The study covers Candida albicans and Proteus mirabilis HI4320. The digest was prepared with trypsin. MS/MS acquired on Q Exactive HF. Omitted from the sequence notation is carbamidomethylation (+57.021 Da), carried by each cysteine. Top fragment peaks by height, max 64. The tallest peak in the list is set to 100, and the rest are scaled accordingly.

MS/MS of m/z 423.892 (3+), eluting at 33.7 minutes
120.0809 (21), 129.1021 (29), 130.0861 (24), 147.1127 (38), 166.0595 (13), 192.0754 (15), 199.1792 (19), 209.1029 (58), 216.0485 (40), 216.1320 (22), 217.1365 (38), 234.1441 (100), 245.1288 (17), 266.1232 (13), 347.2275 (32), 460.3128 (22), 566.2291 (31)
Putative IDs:
1. AHGGENIMIISK 0.99
Calculated mass: 1268.6547 Da
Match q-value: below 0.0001
Protein match: Pyruvate kinase (pykF, B4EWN5)
Position in protein: 209-220
Species: Proteus mirabilis
Residues the ladder does not order: A1-H2, G4-N6, I7-M8
Identified fragments:
147.11 y1
234.14 y2
347.23 y3
460.31 y4
209.10 b2
266.12 b3
566.23 b6
129.10 y1-H2O
130.09 y1-NH3
216.13 y2-H2O
217.14 int. IM-CO
245.13 int. IM